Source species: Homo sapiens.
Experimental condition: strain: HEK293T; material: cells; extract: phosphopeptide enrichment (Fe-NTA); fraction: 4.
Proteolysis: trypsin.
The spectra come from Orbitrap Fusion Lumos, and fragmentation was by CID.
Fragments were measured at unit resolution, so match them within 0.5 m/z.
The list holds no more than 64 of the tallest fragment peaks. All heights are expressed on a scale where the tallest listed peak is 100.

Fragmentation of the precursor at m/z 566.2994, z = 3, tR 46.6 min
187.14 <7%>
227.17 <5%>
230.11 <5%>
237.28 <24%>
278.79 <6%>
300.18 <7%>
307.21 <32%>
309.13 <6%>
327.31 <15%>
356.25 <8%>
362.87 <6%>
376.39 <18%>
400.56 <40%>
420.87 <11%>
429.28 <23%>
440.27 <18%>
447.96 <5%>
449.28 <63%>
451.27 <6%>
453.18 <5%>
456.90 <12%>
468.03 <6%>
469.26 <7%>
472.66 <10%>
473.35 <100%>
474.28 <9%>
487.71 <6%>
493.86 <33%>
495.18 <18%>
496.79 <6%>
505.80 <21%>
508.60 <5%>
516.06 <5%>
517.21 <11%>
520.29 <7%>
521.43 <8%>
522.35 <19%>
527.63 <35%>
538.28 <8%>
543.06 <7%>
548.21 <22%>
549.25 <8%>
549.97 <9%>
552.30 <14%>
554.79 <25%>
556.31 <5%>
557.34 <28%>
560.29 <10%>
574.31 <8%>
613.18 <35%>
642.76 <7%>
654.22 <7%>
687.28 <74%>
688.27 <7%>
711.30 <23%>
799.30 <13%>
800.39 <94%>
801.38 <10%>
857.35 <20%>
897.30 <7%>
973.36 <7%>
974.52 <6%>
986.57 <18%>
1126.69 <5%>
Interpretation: (tmt)-ETGGILGEGT(ph)PK(tmt) - near certain, 99%
Modified residues: a TMT 6/10/11-plex tag on the N-terminus, phosphorylation on T10 and a TMT 6/10/11-plex tag on K12
Calculated mass: 1695.8850 Da
Error: -5.1 ppm
Organism: Homo sapiens
Marked peaks: 237.28 is y2++ | 278.79 is y3-H3PO4++ | 307.21 is y4-H3PO4++ | 356.25 is y4++ | 376.39 is y1+ | 400.56 is b6++ | 429.28 is b7++ | 440.27 is y6-H2O++ | 449.28 is y6++ | 456.90 is y7-H3PO4++ | 473.35 is y2+ | 474.28 is y2+ iso1 | 493.86 is b8++ | 496.79 is y7-H2O++ | 505.80 is y7++ | 517.21 is b3+ | 522.35 is b9++ | 560.29 is prec-H2O+++ | 574.31 is b4+ | 613.18 is b10++ or y4-H3PO4+ | 654.22 is y3+ | 687.28 is b5+ | 688.27 is b5+ iso1 | 711.30 is y4+ | 799.30 is y6-H3PO4+ | 800.39 is b6+ | 801.38 is b6+ iso1 | 857.35 is b7+ | 897.30 is y6+ | 986.57 is b8+ | 1126.69 is b10-H3PO4+